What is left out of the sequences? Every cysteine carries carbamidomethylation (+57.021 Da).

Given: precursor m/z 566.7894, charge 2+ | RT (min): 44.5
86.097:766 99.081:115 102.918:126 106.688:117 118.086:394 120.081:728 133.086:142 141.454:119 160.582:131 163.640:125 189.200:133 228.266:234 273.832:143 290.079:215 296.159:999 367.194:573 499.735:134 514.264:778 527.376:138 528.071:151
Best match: [-17.0265]-QIAAFIECVV
Reliability: 90%
Mass error: +0.7 ppm
Bond coverage: 4 of 9
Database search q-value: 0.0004
Protein: Thymidylate kinase (tmk, A0AAE7DTU6)
Protein positions: 182-191
Residues whose order the peaks leave open: Q1-A3, I6-V9
Annotated peaks: 118.09 = y1 | 296.16 = b3 | 367.19 = b4 | 514.26 = b5 | 290.08 = EC internal | 86.10 = L/I immonium | 120.08 = F immonium

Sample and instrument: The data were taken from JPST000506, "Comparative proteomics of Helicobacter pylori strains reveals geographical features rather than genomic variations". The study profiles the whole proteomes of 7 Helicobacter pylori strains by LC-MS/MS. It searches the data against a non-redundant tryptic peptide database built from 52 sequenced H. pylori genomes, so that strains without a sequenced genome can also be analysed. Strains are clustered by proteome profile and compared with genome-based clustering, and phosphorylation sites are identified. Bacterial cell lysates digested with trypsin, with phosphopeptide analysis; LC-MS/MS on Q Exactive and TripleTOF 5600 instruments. Sample conditions: organism: Helicobacter pylori. The proteins underwent trypsin digestion.